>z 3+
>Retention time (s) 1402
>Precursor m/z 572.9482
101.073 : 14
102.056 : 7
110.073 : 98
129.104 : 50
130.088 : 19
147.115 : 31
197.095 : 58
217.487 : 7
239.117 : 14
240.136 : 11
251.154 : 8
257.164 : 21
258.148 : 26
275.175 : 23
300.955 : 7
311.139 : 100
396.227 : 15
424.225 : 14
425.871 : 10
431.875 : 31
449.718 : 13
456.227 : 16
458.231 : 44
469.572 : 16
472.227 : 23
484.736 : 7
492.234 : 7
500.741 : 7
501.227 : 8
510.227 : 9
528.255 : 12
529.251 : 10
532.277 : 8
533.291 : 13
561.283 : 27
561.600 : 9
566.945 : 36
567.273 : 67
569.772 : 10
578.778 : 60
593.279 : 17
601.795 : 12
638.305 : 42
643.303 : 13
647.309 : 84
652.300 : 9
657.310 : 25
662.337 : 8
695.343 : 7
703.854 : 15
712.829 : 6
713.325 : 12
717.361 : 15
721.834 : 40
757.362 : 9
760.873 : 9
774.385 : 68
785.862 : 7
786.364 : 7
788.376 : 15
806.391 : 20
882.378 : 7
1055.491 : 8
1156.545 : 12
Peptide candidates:
  VN(-nh3)NIHTSGHGGQQEQK - moderate, 70%
Fragment assignments: y1 (147.115); y2 (275.175); y4 (532.277); y6 (717.361); y7 (774.385); y8++ (456.227); y9++ (484.736); y10 (1055.491); y10++ (528.255); y11 (1156.545); y11++ (578.778); y12++ (647.309); y13++ (703.854); y13+++ (469.572); y14++ (760.873); b2 (197.095); b3 (311.139); b4 (424.225); b5 (561.283); b6 (662.337); b8 (806.391); b9++ (472.227); b10++ (500.741); b11++ (529.251); b12++ (593.279); b13++ (657.310); b14++ (721.834); b15++ (785.862); y1-H2O (129.104); y1-NH3 (130.088); y2-H2O (257.164); y2-NH3 (258.148); y7-NH3 (757.362); y11-H2O++ (569.772); y12-H2O++ (638.305); y13-NH3++ (695.343); b8-H2O (788.376); b14-H2O++ (712.829); b14-NH3++ (713.325); a4 (396.227); a5 (533.291); p-H2O+++ (566.945); p-NH3+++ (567.273); int HT (239.117); int IH (251.154); imm. Q (101.073); imm. E (102.056); imm. H (110.073); b15++ 13C (786.364)

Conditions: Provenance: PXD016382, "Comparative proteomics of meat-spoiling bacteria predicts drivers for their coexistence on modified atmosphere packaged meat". Enzymatic digestion was performed using trypsin. Instrument: Q Exactive HF-X, HCD.